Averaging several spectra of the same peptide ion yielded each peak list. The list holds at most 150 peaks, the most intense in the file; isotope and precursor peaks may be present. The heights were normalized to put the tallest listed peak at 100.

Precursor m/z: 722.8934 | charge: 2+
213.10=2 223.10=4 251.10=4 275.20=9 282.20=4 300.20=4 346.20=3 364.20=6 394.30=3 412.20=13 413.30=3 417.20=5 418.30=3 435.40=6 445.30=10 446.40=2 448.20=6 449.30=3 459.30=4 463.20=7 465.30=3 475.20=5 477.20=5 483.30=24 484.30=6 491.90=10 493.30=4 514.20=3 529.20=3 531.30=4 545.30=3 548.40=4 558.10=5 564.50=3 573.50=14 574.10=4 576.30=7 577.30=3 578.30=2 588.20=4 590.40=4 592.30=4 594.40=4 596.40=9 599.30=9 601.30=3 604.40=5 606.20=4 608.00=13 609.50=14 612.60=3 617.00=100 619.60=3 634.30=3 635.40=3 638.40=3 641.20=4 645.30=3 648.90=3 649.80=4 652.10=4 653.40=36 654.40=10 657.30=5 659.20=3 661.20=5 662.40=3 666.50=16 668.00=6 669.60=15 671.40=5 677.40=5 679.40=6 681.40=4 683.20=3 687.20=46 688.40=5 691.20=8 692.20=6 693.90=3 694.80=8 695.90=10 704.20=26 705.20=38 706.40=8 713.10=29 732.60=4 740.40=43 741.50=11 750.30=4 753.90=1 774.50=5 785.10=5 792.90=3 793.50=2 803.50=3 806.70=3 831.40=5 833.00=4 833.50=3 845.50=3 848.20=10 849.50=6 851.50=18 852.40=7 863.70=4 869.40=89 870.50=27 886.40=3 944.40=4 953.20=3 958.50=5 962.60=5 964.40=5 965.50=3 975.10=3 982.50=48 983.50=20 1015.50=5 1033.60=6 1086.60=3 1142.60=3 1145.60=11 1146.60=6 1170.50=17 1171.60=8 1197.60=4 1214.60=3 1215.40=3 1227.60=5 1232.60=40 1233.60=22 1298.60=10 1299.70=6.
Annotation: y3 275.20 | y4 412.20 | y5 483.30 | y6 596.40 | y7 653.40 | y8 740.40 | y9 869.40 | y10 982.50 | y10++ 491.90 | y11 1145.60 | y11++ 573.50 | y12 1232.60 | y12++ 617.00 | y13++ 666.50 | b2 213.10 | b3 300.20 | b4 463.20 | b5 576.30 | b6 705.20 | b8 849.50 | b10 1033.60 | b11 1170.50 | b12 1227.60 | b13 1298.60 | y9-H2O 851.50 | y12-H2O 1214.60 | y12-H2O++ 608.00 | b3-H2O 282.20 | b4-H2O 445.30 | b6-H2O 687.20 | b8-H2O 831.40 | b10-H2O 1015.50 | a5 548.40 | a6 677.40 | y4 iso1 413.30 | b4-H2O iso1 446.40 | y5 iso1 484.30 | b5 iso1 577.30 | y7 iso1 654.40 | y8 iso1 741.50 | y9 iso1 870.50 | y10 iso1 983.50 | y11 iso1 1146.60 | b11 iso1 1171.60 | y12 iso1 1233.60 | b13 iso1 1299.70
ID: IVSYIESGIAHGAK
Certainty: 0.99
PTMs: none
Chemical formula: C65H105N17O20
Protein match: Putative aldehyde dehydrogenase-like protein C9E9.09c (SPAC9E9.09c, O14293)
Protein's organism: Schizosaccharomyces pombe
Order taken from the database: none

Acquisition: The specimen is from Schizosaccharomyces pombe. Tandem mass spectra were obtained by CID. Fragment masses are of low resolution, good to about 0.5 m/z.